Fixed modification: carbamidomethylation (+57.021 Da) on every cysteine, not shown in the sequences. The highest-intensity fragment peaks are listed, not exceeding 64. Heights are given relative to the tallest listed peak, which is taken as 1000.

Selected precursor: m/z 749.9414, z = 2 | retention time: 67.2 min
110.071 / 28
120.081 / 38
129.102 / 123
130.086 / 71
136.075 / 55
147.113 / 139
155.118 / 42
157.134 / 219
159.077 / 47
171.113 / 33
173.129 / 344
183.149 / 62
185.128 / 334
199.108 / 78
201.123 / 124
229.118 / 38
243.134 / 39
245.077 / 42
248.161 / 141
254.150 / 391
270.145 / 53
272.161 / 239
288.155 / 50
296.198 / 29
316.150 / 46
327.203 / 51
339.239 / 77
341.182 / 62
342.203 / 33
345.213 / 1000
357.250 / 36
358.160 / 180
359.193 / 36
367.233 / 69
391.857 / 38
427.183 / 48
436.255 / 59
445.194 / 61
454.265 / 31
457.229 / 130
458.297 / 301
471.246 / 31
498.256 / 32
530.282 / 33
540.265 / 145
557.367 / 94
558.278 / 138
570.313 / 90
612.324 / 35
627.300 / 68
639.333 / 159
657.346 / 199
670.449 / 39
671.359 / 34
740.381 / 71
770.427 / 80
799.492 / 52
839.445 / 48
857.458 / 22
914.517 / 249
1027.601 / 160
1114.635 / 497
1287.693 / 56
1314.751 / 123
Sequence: LASISLDELVIPTK
Est. probability: 99%
Mods: none | Error: +1.9 ppm | Matched intensity: 76% | Bonds covered: 12 of 13 | From protein: Adducin related protein (G4V7X9) | Species: Schistosoma mansoni | Observed mass: 1497.868 Da | Residues the ladder does not order: L1-A2
Ion assignments:
mz,ion
147.113,y1
248.161,y2
345.213,y3
458.297,y4
557.367,y5
670.449,y6
799.492,y7
914.517,y8
1027.601,y9
1114.635,y10
1314.751,y12
185.128,b2
272.161,b3
129.102,y1-H2O
130.086,y1-NH3
327.203,y3-H2O
254.150,b3-H2O
367.233,b4-H2O
454.265,b5-H2O
157.134,a2
159.077,int AS
171.113,int PT-CO
173.129,int SI-CO
199.108,int PT
201.123,int SI
229.118,int LD
243.134,int EL
245.077,int DE
270.145,int SIS-H2O
288.155,int SIS
316.150,int SLD
342.203,int ELV
358.160,int LDE
359.193,int ASIS
445.194,int SLDE
457.229,int DELV
471.246,int LDEL

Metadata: The sample comes from Schistosoma mansoni. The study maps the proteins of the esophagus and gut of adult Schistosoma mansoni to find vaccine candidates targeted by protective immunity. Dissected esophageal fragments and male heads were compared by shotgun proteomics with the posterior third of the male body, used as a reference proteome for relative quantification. Sample conditions: material: esophageal fragment; time: adult, 45 days after mouse infection. Enzyme used for proteolysis: trypsin.